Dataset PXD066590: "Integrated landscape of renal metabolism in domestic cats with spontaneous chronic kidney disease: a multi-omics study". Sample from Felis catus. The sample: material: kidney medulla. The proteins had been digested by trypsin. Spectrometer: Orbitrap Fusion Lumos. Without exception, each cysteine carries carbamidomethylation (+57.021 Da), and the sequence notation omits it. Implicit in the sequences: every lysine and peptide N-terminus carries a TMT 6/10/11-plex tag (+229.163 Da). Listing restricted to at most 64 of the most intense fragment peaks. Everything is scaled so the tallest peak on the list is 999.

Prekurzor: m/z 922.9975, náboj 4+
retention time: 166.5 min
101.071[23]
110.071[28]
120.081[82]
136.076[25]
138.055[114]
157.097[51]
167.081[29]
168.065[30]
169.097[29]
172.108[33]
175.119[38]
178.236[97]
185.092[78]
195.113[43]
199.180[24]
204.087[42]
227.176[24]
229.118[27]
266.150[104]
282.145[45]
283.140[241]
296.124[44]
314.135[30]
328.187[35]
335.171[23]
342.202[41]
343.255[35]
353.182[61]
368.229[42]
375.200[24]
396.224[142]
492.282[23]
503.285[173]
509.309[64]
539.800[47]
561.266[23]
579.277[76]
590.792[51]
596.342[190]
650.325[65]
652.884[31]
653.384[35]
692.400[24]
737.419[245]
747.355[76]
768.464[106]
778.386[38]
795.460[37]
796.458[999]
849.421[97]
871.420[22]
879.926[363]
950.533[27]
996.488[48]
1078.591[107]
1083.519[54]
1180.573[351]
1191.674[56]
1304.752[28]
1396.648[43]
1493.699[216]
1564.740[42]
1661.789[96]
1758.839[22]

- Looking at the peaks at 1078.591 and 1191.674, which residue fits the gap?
  A difference of 113.083 is observed; it matches leucine or isoleucine (L/I), residue mass 113.084.

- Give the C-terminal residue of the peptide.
  It is arginine (R).

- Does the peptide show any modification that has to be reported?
  Modifications to report: none.

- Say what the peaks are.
  - y1 +R, 175.119
- y3 +AE, 375.200
- y5 +FQ, 650.325
- y6 +Q, 778.386
- y7 +A, 849.421
- y8 +F, 996.488
- y9 +S, 1083.519
- y10 +P, 1180.573
- y10(2+), 590.792
- y12 +SE, 1396.648
- y13 +P, 1493.699
- y13(2+), 747.355
- y14 +A, 1564.740
- y15 +P, 1661.789
- y16 +P, 1758.839
- y16(2+), 879.926
- b1 +L, 343.255
- b2 +C, 503.285
- b5 +PPV, 796.458
- b7 +PG, 950.533
- b8 +Q, 1078.591
- b9 +L, 1191.674
- b10 +L, 1304.752
- y16-NH3(2+), 871.420
- a5, 768.464
- int SP-CO, 157.097
- int SP-H2O, 167.081
- int PA, 169.097
- int SP, 185.092
- int PP, 195.113
- int LL-CO, 199.180
- int LL, 227.176
- int LD, 229.118
- int PPA, 266.150
- int SPP, 282.145
- int PGQ, 283.140
- int PSE-H2O, 296.124
- int PSE, 314.135
- int DLV, 328.187
- int LLD, 342.202
- int SPPA, 353.182
- int PGQL, 396.224
- int PGQLL, 509.309
- int PPAPSE, 579.277
- immonium Q, 101.071
- immonium F, 120.081

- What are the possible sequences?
  1. LCPPVPGQLLLDLVVSPPAPSEPSFAQFQAER, probability 99%

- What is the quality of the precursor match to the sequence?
  The calculated m/z comes out at 922.9957, for an error of +1.9 ppm.

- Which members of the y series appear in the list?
  y1, y3, y5, y6, y7, y8, y9, y10, y12, y13, y14, y15 and y16.

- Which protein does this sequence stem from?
  alanine transaminase (GPT, A0ABI7VSH9), residues 348 to 379.